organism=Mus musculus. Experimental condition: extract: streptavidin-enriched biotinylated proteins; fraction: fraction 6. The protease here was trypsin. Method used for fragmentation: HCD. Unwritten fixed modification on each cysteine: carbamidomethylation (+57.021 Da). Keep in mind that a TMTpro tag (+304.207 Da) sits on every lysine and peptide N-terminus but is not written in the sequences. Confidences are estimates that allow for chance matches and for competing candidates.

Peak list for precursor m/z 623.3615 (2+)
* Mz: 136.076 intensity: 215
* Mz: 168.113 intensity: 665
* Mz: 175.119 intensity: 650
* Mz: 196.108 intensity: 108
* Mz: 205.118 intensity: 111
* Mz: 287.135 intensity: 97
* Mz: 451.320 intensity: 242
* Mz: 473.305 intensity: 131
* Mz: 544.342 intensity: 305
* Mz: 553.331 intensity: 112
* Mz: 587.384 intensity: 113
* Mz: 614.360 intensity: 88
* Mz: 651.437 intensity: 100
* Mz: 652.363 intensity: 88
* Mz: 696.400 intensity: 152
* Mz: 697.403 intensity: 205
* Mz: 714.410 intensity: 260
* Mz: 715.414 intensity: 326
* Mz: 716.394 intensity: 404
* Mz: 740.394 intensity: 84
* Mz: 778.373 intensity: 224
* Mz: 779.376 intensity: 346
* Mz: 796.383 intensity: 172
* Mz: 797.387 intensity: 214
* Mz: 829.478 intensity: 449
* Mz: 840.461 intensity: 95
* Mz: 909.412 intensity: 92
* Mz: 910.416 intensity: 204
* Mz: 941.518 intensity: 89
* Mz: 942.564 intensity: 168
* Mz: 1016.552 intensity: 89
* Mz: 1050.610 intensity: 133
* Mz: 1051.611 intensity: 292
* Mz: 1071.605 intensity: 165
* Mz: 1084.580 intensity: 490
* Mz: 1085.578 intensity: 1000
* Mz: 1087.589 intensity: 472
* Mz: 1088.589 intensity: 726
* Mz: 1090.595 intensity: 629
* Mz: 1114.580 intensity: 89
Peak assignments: 136.08 [Y immonium], 175.12 [y1], 287.14 [y2-NH3], 553.33 [b2], 614.36 [prec-H2O++], 716.39 [b3], 829.48 [b4], 840.46 [y6], 942.56 [b5], 1071.61 [b6]
Assignment: TFYIIER - 0.99
Modified residues: only the fixed ones | Chemical formula: C53[13C]7H93N11[15N]2O15 | Theoretical neutral mass: 1244.7090 Da | Matched intensity: 23% | Backbone bonds with an ion: 6 of 6 | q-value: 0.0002 | Taxon: Mus musculus | Precursor neutral mass: 1244.708 Da